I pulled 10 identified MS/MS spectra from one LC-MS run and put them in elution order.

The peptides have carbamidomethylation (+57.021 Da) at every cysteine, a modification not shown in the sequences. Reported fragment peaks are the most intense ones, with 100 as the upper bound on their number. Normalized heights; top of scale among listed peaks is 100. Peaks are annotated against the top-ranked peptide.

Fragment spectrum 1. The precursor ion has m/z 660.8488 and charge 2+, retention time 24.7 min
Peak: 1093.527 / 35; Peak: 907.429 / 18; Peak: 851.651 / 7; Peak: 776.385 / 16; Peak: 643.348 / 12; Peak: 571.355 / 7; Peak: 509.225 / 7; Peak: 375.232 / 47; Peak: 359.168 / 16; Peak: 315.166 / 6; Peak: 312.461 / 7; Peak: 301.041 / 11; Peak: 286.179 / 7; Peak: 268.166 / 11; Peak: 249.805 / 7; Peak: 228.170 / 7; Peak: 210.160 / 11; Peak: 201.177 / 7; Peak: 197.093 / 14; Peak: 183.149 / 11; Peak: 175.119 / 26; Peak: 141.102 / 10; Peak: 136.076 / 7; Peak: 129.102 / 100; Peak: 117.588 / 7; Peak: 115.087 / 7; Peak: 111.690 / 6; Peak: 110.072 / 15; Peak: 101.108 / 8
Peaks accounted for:
175.119 y1
375.232 y3
776.385 y7
907.429 y8
1093.527 y10
228.170 b2
210.160 b2-H2O
101.108 a1
Shortlist: {"KVSVMSQAN[+0.9840]SLR": "very likely, 85%"}
Precursor mass error: -2.8 ppm
Bond coverage: 5 of 11

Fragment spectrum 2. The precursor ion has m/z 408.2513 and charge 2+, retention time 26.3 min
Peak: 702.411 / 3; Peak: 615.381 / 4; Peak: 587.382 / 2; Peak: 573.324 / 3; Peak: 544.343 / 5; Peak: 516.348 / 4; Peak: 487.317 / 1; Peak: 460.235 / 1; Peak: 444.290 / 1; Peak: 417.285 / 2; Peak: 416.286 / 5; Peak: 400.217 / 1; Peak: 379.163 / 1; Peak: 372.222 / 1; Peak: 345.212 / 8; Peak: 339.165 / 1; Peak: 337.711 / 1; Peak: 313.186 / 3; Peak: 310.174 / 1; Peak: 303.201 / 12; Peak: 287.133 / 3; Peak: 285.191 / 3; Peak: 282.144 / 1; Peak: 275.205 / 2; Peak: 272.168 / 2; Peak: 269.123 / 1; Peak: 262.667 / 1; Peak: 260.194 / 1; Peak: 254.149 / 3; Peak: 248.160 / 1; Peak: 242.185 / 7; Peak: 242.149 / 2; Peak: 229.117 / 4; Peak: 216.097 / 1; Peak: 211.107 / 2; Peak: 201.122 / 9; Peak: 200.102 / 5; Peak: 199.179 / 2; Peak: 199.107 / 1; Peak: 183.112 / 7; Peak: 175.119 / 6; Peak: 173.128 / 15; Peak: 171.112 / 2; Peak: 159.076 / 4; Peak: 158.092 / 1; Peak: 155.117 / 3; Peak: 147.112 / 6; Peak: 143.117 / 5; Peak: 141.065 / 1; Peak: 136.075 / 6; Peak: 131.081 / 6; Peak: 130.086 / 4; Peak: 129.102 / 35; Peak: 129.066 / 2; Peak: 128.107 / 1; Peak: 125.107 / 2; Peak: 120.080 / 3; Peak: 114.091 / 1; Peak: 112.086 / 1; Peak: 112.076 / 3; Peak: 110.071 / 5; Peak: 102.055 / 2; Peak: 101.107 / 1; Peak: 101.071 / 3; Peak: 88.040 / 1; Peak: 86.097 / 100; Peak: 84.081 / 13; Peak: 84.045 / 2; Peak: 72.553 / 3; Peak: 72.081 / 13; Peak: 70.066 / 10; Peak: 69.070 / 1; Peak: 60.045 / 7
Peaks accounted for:
147.112 y1
303.201 y2
416.286 y3
487.317 y4
544.343 y5
615.381 y6
702.411 y7
201.122 b2
400.217 b5
129.102 y1-H2O
130.086 y1-NH3
285.191 y2-H2O
183.112 b2-H2O
254.149 b3-H2O
173.128 a2
372.222 a5
101.071 internal-AG-CO
129.066 internal-AG
131.081 internal-SA-CO
141.065 internal-SA-H2O
159.076 internal-SA
200.102 internal-AGA
216.097 internal-SAG
242.149 internal-GAL
287.133 internal-SAGA
313.186 internal-AGAL
60.045 Imm-S
84.081 Imm-K-NH3
86.097 Imm-L/I
101.107 Imm-K
Shortlist: {"LSAGALK[+27.9949]K": "very likely, 90%"}
Precursor mass error: -3.9 ppm
Bond coverage: 7 of 7
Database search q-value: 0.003

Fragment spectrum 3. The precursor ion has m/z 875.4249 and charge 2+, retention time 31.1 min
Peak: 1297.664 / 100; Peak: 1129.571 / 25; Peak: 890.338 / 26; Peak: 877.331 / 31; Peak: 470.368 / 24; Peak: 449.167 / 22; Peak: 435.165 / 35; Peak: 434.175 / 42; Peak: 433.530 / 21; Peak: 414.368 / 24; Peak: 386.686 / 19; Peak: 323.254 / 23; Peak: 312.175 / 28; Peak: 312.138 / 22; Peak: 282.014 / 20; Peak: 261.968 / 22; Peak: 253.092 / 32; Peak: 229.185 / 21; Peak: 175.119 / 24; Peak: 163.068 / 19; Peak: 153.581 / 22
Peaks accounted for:
175.119 y1
312.175 y2
1129.571 y10
1297.664 y12
434.175 b4-H2O
435.165 b4-NH3
253.092 internal-HD
Shortlist: {"QAHDPAGSGQFLVEHR as its M+1 isotope": "very likely, 90%"}
Bond coverage: 4 of 15
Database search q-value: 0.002

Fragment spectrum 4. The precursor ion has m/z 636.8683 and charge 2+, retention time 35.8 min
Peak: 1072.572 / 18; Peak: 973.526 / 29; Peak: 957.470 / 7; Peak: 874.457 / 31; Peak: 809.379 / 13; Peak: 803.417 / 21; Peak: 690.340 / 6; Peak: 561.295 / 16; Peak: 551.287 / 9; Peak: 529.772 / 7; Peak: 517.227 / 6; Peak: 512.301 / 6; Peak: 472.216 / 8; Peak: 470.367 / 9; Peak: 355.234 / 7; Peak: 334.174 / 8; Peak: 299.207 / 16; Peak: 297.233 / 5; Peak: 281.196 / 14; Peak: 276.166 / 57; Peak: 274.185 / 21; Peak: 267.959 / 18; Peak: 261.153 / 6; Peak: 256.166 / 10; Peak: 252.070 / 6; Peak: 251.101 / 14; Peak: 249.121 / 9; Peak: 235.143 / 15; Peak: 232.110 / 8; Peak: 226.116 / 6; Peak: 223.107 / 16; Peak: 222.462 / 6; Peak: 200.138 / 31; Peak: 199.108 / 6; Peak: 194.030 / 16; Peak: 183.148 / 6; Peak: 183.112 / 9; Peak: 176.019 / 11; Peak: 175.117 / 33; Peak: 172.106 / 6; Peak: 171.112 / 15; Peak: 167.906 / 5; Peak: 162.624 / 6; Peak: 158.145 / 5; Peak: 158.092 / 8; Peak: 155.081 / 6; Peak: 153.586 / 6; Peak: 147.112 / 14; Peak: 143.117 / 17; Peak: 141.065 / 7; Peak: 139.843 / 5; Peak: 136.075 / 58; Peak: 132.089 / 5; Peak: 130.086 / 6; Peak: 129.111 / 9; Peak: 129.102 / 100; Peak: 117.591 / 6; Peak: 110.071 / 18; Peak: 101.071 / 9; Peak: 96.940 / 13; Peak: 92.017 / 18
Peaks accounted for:
175.117 y1
276.166 y2
561.295 y5
690.340 y6
803.417 y7
874.457 y8
973.526 y9
200.138 b2
299.207 b3
158.092 y1-NH3
183.112 b2-NH3
281.196 b3-H2O
Shortlist: {"AKVVAIEGLDTR as its M+1 isotope": "near certain, 99%"}
Bond coverage: 8 of 11
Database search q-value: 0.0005

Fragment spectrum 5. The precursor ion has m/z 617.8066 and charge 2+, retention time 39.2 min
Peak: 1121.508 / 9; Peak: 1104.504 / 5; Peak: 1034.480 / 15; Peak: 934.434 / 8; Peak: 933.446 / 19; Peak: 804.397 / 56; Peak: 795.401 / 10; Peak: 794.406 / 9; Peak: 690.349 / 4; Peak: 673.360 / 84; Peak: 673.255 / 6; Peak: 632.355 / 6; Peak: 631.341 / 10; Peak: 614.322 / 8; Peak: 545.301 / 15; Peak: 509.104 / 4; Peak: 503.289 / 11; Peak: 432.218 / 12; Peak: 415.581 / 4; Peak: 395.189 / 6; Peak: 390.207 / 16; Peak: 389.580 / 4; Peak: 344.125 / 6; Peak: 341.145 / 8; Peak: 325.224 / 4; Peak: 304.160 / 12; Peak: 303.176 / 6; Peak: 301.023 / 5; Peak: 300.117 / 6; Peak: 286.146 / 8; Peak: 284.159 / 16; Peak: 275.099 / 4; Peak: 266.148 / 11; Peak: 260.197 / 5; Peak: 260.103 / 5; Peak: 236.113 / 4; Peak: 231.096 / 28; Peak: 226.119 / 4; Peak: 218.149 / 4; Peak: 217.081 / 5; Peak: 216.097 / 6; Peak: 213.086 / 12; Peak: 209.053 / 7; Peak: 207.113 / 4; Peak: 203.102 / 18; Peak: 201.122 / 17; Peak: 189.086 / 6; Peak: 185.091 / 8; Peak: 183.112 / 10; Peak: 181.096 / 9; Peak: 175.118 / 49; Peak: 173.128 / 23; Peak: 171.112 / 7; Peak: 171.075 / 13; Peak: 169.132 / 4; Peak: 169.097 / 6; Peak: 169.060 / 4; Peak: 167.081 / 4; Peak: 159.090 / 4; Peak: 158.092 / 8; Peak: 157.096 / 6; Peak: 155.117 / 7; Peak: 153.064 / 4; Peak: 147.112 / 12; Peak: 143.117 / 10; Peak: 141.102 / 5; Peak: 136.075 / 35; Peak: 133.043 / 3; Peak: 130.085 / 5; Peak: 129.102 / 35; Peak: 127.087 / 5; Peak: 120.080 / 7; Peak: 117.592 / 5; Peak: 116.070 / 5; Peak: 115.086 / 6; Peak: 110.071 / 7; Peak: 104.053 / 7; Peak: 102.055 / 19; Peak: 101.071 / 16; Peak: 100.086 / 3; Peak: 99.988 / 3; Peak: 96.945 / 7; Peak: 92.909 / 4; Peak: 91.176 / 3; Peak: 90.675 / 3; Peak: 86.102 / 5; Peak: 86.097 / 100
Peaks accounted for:
175.118 y1
304.160 y2
432.218 y3
545.301 y4
673.360 y6
804.397 y7
933.446 y8
1034.480 y9
201.122 b2
158.092 y1-NH3
286.146 y2-H2O
183.112 b2-H2O
284.159 b3-H2O
173.128 a2
171.075 internal-ST-H2O
189.086 internal-ST
203.102 internal-TE-CO
213.086 internal-TE-H2O
231.096 internal-TE
260.103 internal-MGA
86.097 Imm-L/I
101.071 Imm-Q
102.055 Imm-E
104.053 Imm-M
Shortlist: {"LSTEMGALQER": "near certain, 99%"}
Precursor mass error: -3.0 ppm
Bond coverage: 8 of 10
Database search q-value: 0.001
Specificity: one end was not made by the enzyme

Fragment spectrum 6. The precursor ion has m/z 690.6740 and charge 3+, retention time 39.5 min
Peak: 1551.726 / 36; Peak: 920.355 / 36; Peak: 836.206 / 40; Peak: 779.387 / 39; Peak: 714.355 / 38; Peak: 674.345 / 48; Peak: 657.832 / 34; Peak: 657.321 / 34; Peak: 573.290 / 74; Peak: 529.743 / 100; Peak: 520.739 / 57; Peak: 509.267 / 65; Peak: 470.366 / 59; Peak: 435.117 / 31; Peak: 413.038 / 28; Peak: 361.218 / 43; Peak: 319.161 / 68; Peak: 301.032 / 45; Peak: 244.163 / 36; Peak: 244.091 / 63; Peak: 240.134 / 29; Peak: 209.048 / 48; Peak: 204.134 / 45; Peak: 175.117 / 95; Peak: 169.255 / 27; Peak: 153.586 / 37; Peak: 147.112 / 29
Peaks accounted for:
175.117 y1
361.218 y3
573.290 y5
674.345 y6
244.091 b3
657.321 y6-NH3
Shortlist: {"GADTVLKVEDTEHTPDSVR as its M+1 isotope": "very likely, 90%"}
Bond coverage: 5 of 18
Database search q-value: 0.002

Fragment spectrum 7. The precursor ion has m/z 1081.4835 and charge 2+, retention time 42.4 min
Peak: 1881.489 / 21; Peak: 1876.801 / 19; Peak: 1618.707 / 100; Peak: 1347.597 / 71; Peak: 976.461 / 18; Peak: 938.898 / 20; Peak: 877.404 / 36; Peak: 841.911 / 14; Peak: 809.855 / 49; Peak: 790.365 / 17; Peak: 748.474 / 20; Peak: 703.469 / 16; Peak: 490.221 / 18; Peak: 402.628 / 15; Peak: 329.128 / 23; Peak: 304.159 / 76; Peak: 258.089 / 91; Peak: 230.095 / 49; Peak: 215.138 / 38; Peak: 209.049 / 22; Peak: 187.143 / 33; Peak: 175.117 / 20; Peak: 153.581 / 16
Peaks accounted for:
175.117 y1
304.159 y2
490.221 y4
790.365 y7
877.404 y8
976.461 y9
1347.597 y12
1618.707 y15
809.855 y15++
215.138 b2
187.143 a2
230.095 internal-PC-CO
258.089 internal-PC
329.128 internal-APC
Shortlist: {"TLAPCPSSPNCVSTQAADER as its M+1 isotope": "very likely, 90%"}
Bond coverage: 9 of 19
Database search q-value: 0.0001

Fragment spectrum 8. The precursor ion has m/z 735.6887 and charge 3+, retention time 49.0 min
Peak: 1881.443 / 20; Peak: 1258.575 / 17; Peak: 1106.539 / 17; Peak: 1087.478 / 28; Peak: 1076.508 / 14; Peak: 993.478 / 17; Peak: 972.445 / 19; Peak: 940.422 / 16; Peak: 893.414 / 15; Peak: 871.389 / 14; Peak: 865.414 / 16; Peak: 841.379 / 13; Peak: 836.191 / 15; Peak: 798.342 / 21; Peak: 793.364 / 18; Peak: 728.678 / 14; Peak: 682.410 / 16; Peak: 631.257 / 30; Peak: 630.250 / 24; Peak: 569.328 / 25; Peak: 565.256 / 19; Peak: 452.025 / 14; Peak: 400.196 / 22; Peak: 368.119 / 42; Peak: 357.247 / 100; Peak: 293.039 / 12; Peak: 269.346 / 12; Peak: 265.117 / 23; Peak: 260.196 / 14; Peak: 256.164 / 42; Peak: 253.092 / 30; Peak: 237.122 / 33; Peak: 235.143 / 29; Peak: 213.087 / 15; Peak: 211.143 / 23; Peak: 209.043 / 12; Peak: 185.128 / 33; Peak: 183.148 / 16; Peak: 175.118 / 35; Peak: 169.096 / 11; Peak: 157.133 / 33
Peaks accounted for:
260.196 y2
357.247 y3
569.328 y5
682.410 y6
400.196 b3
630.250 b5
798.342 b7
940.422 b9
235.143 a2
368.119 internal-HDD
631.257 b5 iso1
Shortlist: {"YVHDDPAAATEQSHLPDPLK as its M+1 isotope": "very likely, 90%"}
Bond coverage: 8 of 19
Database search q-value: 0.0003

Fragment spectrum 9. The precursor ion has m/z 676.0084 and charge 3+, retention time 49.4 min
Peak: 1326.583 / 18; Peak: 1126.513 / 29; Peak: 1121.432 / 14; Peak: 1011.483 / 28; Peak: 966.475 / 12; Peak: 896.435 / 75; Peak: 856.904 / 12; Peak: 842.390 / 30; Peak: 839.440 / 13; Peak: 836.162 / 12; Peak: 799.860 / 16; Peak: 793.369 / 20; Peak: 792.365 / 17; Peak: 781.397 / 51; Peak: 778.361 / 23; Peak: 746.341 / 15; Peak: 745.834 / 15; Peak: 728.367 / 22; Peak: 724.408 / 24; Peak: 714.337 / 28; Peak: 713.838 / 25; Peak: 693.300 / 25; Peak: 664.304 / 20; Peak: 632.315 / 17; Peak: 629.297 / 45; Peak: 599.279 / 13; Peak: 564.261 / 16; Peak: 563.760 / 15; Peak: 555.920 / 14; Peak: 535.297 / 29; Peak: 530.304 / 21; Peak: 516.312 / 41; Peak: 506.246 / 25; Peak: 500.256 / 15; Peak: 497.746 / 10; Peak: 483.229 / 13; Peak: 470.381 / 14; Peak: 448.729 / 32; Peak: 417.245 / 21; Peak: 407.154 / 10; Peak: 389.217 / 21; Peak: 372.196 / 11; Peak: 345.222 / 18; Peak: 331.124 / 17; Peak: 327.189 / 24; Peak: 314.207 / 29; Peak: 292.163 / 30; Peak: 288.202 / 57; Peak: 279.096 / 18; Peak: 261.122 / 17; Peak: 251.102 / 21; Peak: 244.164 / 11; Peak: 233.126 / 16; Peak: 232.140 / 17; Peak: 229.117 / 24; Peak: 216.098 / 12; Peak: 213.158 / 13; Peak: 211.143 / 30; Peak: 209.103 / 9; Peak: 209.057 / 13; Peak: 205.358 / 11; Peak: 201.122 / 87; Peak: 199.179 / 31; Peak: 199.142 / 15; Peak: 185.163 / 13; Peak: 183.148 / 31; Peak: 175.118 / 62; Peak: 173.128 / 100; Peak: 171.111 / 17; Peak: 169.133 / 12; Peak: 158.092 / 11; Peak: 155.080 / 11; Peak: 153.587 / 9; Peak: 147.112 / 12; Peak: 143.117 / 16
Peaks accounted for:
175.118 y1
288.202 y2
417.245 y3
516.312 y4
327.189 y5++
724.408 y6
839.440 y7
448.729 y8++
1011.483 y9
506.246 y9++
1126.513 y10
563.760 y10++
599.279 y11++
1326.583 y12
211.143 b2
158.092 y1-NH3
183.148 a2
389.217 internal-PYK
564.261 y10++ iso1
Shortlist: {"LPYKVVEADN[+0.9840]GDAHVELR": "near certain, 98%"}
Precursor mass error: -6.6 ppm
Bond coverage: 13 of 17
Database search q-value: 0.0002

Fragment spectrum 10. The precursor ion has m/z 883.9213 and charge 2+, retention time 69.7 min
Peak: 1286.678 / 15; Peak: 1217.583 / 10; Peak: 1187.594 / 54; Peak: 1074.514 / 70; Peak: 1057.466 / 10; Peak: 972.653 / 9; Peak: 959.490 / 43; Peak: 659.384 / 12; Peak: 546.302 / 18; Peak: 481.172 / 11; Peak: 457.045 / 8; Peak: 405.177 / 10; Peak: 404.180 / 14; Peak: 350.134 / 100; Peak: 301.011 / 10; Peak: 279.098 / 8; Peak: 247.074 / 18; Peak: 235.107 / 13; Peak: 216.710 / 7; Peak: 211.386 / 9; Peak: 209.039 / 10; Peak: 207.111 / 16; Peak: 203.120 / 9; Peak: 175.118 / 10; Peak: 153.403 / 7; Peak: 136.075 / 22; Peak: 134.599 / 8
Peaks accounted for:
175.118 y1
546.302 y6
659.384 y7
959.490 y10
1074.514 y11
1187.594 y12
1286.678 y13
235.107 b2
350.134 b3
481.172 b4
207.111 a2
247.074 internal-DM
279.098 internal-YD
136.075 Imm-Y
Shortlist: {"AYDMVLN[+0.9840]GNEIGGGSIR": "near certain, 99%"}
Precursor mass error: -1.4 ppm
Bond coverage: 9 of 16
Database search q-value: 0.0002

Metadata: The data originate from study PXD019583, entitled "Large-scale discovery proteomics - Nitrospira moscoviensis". Source organism: Nitrospira moscoviensis. The proteins underwent trypsin digestion. Which instrument? Q Exactive.